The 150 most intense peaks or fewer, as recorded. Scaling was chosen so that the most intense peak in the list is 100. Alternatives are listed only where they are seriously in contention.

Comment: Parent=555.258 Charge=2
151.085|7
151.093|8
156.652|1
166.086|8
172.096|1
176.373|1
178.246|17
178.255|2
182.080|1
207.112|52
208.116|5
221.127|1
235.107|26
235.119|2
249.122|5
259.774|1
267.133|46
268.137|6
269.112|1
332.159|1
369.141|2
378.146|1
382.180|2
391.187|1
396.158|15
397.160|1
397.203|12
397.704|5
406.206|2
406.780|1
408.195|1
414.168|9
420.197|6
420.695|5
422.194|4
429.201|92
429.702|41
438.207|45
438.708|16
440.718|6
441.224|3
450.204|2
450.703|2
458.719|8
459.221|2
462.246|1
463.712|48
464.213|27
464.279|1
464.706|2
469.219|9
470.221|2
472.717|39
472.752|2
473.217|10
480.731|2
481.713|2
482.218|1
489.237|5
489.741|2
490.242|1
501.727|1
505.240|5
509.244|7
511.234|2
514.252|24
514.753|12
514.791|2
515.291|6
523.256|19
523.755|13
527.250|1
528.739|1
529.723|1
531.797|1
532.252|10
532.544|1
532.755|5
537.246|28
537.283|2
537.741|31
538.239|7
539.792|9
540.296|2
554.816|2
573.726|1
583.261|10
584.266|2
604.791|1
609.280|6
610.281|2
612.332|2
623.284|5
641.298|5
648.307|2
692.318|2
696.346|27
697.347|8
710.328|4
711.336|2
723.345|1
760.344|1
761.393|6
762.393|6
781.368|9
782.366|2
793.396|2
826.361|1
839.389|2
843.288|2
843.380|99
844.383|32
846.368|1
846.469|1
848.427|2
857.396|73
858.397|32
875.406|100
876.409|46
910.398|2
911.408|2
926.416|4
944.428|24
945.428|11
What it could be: {"AYPHNLM[+15.9949]TF": "99%"}
Modified residues: oxidation on M7; Molecular formula: C51H72N12O14S; Bonds covered: 7 of 8; Observed mass: 1108.501 Da; Residues whose order the peaks leave open: A1-Y2
Peak identities: 166.086: y1, 267.133: y2, 414.168: y3, 527.250: y4, 641.298: y5, 875.406: y7, 438.207: y7++, 235.107: b2, 332.159: b3, 469.219: b4, 583.261: b5, 696.346: b6, 843.380: b7, 422.194: b7++, 944.428: b8, 472.717: b8++, 249.122: y2-H2O, 396.158: y3-H2O, 509.244: y4-H2O, 623.284: y5-H2O, 760.344: y6-H2O, 857.396: y7-H2O, 406.206: y7-CH4SO++, 429.201: y7-H2O++, 826.361: b7-NH3, 926.416: b8-H2O, 463.712: b8-H2O++, 207.112: a2, 441.224: a4, 523.256: precursor-CH4SO++, 235.119: int(PH), 462.246: int(PHNL), 609.280: int(PHNLM[+15.9949]), 710.328: int(PHNLM[+15.9949]T), 208.116: a2 13C, 268.137: y2 13C, 397.160: y3-H2O 13C, 429.702: y7-H2O++ 13C, 438.708: y7++ 13C, 464.213: b8-H2O++ 13C, 470.221: b4 13C, 473.217: b8++ 13C, 523.755: precursor-CH4SO++ 13C, 584.266: b5 13C, 610.281: int(PHNLM[+15.9949]) 13C, 697.347: b6 13C, 711.336: int(PHNLM[+15.9949]T) 13C, 844.383: b7 13C, 858.397: y7-H2O 13C, 876.409: y7 13C, 945.428: b8 13C

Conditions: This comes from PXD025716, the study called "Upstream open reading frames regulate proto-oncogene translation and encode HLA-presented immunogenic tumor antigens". Derived from Homo sapiens. Conditions of this sample: material: CD34-enriched hematopoietic progenitor cells from mobilized blood; clinical group: benign (no hematological malignancy); extract: HLA class I peptides (W6/32 immunoaffinity); method: nano-LC-MS/MS, Orbitrap Fusion Lumos, CID, positive. The experiment did not involve protease digestion of the sample. Note that fragmentation was by CID.